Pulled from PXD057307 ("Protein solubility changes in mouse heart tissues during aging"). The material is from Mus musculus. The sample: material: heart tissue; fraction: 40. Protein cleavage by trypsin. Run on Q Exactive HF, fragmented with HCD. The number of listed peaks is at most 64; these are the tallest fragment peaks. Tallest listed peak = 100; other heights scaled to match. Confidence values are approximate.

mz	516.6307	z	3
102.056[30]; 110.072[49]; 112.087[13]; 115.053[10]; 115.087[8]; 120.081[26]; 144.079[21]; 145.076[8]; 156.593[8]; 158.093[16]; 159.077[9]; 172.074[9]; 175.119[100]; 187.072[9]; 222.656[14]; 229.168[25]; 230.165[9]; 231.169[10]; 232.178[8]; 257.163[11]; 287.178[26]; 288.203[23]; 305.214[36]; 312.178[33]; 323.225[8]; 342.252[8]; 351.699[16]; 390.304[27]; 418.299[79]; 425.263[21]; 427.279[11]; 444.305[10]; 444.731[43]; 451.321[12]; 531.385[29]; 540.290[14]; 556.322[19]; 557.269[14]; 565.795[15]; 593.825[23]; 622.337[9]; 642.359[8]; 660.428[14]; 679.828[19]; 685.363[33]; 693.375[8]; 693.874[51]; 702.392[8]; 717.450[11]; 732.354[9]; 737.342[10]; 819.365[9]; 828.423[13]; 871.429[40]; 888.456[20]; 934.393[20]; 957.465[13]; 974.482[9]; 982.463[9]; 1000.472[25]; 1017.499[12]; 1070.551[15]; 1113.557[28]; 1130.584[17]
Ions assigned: y1 at 175.119; y2 at 288.203; y3 at 444.305; y3++ at 222.656; y4++ at 287.178; y5 at 702.392; y5++ at 351.699; y7 at 888.456; y7++ at 444.731; y8 at 1017.499; y9 at 1130.584; y9++ at 565.795; b1 at 418.299; b2 at 531.385; b3 at 660.428; b4 at 717.450; y1-NH3 at 158.093; y3-NH3 at 427.279; y4-NH3 at 556.322; y5-NH3 at 685.363; y7-NH3 at 871.429; y8-NH3 at 1000.472; y9-NH3 at 1113.557; a1 at 390.304; int. EG-CO at 159.077; int. EG at 187.072; imm. E at 102.056; imm. R-NH3 at 112.087; tag ion at 305.214
Hits:
* (+304.21)-LLEGEEERLR | 99%
Modifications: a TMTpro tag on the N-terminus | Elemental formula: C60[13C]7H115N17[15N]2O22 | Calculated mass: 1546.8640 Da | Error: +4.1 ppm | Backbone bonds with an ion: 9 of 9 | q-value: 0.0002 | Residues whose order the peaks leave open: none